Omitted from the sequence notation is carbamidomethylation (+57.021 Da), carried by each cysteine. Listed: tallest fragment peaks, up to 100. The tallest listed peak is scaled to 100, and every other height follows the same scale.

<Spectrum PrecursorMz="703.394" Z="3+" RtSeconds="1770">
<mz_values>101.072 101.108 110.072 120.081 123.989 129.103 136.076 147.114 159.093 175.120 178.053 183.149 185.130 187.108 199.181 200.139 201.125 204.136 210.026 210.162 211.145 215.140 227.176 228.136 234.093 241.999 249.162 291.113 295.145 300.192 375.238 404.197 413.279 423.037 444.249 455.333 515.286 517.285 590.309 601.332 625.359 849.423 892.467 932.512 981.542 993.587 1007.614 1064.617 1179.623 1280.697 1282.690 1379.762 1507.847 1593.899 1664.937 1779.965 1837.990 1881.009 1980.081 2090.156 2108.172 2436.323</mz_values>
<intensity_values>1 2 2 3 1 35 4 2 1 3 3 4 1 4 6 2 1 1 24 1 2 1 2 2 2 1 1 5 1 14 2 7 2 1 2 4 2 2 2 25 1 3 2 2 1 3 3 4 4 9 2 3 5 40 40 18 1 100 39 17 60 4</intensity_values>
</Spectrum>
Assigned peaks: a1 at 101.108, y1 at 175.120, int. LA at 185.130, int. VT at 201.125, b2-H2O at 210.162, b2-NH3 at 211.145, y3 at 375.238, b4 at 444.249, b5 at 515.286, y5 at 601.332, y18-H2O++ at 981.542, b14 at 1507.847, y14 at 1593.899, y15 at 1664.937, y16 at 1779.965, y17 at 1881.009, y18 at 1980.081, precursor at 2108.172
Top candidate: KVTDAPEVLAVIRDPELSR, 90%
Share of listed intensity explained: 63% | Bond coverage: 8 of 18 | Protein: Proteasome (Prosome, macropain) 26S subunit, nonATPase, 6, putative (ACA1_291480, L8HJG4) | Position in protein: 245-263 | Organism: Acanthamoeba castellanii

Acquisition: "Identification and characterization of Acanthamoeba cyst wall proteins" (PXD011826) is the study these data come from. The sample was prepared from Acanthamoeba castellanii str. Neff. Proteomic identification of cyst wall proteins of Acanthamoeba castellanii from purified mature cyst walls. Biological replicates were digested in solution or in gel with trypsin or chymotrypsin and analysed by LC-MS/MS to identify lectin families. Experimental condition: strain: Neff; material: purified mature cyst walls. The sample was digested using trypsin.